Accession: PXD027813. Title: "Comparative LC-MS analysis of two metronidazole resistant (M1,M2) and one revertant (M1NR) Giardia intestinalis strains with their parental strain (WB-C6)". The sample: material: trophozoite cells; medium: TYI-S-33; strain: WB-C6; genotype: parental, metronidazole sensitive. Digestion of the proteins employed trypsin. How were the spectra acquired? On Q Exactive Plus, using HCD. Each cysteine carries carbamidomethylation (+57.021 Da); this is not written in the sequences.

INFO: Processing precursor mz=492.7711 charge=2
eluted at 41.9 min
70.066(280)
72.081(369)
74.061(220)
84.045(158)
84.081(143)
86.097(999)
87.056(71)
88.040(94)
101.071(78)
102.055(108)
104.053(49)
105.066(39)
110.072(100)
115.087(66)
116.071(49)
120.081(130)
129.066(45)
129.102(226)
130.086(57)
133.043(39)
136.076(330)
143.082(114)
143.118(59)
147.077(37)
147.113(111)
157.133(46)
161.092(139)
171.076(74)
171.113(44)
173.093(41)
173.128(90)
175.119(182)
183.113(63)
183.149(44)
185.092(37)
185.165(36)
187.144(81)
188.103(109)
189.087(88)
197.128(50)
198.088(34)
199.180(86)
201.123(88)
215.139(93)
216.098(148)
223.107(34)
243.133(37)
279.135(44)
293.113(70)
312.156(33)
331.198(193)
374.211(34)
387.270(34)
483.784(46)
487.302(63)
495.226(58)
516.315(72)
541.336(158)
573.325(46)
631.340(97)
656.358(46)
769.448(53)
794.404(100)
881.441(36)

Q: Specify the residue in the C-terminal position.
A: Lysine [K].

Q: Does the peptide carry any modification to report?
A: The answer is no.

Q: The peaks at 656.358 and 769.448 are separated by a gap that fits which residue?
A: Delta = 113.090; match: leucine or isoleucine (L/I) (residue mass 113.084).

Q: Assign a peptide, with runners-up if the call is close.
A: NTLDPLPSK
Est. probability: 0.99
Other possibilities: none

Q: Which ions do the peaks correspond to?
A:
70.066	immonium P
74.061	immonium T
84.081	immonium K-17
86.097	immonium L/I
87.056	a1
88.040	immonium D
129.102	y1-18
130.086	y1-17
147.113	y1
188.103	a2
198.088	b2-18
216.098	b2
312.156	b3-17
331.198	y3
541.336	y5
656.358	y6
769.448	y7
Probably co-isolated: TSYDEIVR [z=2] - y1 175.119, b2 189.087, y3 387.270, y4 516.315, y5 631.340, y6 794.404, y7 881.441